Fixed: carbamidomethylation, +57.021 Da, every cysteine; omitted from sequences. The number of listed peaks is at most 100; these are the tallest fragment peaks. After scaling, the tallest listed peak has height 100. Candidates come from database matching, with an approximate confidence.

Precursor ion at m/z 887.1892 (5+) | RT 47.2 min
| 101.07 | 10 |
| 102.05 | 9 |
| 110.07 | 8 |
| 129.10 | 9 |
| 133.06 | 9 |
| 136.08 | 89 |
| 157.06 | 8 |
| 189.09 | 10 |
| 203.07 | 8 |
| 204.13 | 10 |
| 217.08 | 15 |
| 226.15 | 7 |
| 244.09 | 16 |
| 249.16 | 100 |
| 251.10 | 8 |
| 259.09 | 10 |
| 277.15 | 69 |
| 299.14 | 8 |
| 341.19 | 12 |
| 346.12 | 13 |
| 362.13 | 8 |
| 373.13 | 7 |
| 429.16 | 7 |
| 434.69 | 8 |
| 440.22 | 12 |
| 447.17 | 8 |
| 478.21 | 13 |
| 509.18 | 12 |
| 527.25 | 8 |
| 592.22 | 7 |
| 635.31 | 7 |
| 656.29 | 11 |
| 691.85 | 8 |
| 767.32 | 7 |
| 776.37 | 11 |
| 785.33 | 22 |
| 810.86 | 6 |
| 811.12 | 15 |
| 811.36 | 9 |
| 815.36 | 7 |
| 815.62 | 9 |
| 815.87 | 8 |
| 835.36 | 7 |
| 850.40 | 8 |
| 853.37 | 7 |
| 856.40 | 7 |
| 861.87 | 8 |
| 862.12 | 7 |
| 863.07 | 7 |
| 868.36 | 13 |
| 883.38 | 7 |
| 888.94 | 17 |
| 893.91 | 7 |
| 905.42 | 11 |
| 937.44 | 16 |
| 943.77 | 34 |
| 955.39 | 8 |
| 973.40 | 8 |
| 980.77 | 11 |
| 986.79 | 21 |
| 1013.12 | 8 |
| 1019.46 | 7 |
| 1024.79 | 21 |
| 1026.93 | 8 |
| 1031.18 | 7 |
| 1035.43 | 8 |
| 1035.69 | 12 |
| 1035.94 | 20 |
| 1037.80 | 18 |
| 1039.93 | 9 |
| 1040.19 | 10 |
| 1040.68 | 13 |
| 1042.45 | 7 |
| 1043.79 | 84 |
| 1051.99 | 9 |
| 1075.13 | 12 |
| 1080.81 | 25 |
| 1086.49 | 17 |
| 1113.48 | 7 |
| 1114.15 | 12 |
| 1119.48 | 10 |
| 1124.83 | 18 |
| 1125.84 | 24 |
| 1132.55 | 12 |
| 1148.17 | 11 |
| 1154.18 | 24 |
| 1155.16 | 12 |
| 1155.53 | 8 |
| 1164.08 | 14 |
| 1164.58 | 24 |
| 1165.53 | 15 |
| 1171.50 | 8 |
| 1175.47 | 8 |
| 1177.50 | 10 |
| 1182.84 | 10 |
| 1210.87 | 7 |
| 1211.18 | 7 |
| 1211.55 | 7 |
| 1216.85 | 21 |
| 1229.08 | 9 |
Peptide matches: {"IYYSEETSSDQGNEDEEEPKEVSSSTELHSNEKWFHGK": "99%"}
Mods: none
Elemental formula: C189H275N49O75
Theoretical neutral mass: 4430.9211 Da
Intensity explained: 60%
Bond coverage: 23 of 37
Protein match: 1-phosphatidylinositol 4,5-bisphosphate phosphodiesterase gamma-1 (PLCG1, P19174)
Precursor neutral mass: 4430.910 Da
Residues the ladder does not order: I1-Y2, P19-V22, S25-E27, S30-F35, G37-K38
Ions assigned:
101.07 → immonium Q
102.05 → immonium E
110.07 → immonium H
129.10 → y1-18
136.08 → immonium Y
189.09 → internal-TS
203.07 → internal-SD
204.13 → y2
217.08 → internal-SE
226.15 → internal-PK
244.09 → internal-DQ
249.16 → a2
251.10 → internal-YS
259.09 → internal-EE
277.15 → b2
341.19 → y3
346.12 → internal-SEE
440.22 → b3
447.17 → internal-SEET
509.18 → internal-YSEE
527.25 → b4
635.31 → y10^2
656.29 → b5
691.85 → y11^2
767.32 → b6-18
776.37 → y20^3
785.33 → b6
850.40 → y14^2
868.36 → b7-18
893.91 → y15^2
905.42 → y23^3
937.44 → y16^2
943.77 → y24^3
955.39 → b8-18
973.40 → b8
986.79 → y25^3
1024.79 → y26^3
1042.45 → b9-18
1043.79 → y27^3
1086.49 → y28^3
1124.83 → y29^3
1132.55 → y9
1164.08 → y20^2
1164.58 → y20^2 isotope
1175.47 → b10
1182.84 → y31^3

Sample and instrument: The sample analysed here came from Homo sapiens. The proteins had been digested by trypsin. The spectra were recorded with HCD fragmentation.